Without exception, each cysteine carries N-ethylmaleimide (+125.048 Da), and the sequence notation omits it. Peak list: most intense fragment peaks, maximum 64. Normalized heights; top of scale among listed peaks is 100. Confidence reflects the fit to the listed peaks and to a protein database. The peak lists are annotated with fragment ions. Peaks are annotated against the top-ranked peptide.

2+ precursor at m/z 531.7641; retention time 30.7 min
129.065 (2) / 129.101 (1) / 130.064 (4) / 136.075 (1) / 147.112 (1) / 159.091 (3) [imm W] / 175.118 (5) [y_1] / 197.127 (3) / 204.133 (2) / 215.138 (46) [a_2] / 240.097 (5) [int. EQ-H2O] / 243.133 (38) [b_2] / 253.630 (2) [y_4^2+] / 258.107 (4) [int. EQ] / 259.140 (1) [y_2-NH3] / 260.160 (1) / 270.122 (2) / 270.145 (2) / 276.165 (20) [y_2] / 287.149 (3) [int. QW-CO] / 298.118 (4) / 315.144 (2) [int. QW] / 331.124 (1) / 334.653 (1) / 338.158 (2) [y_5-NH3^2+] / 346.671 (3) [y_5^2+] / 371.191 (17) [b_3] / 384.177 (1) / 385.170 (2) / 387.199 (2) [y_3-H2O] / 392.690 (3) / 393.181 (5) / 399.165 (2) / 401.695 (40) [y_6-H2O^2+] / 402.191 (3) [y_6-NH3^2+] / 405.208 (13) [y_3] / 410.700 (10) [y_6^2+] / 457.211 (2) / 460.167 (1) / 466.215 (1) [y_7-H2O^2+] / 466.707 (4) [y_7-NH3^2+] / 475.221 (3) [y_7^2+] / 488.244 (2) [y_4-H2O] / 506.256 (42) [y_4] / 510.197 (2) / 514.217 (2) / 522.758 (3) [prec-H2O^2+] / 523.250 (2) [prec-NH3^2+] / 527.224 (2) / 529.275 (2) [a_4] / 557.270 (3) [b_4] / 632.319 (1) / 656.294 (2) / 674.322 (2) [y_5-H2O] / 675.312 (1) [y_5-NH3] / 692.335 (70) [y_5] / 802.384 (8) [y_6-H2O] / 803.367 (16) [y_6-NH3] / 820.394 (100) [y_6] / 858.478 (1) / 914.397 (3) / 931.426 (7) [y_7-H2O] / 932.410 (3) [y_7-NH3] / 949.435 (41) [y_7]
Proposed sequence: IEQWTETR
P(correct): 0.99
Close rivals: none
Molecular formula: C46H71N13O16
Explained intensity: 90%
Backbone bonds with an ion: 7 of 7
Order not fixed by the main ion series: none

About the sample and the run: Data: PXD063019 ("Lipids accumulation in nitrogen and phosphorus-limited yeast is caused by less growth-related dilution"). The study's record names Yarrowia lipolytica and Rhodotorula toruloides. Conditions of this sample: strain: IFO0880; material: cells; method: label-free data-dependent acquisition, Orbitrap Fusion Lumos. Proteins were digested with trypsin. MS2 fragmentation method: HCD.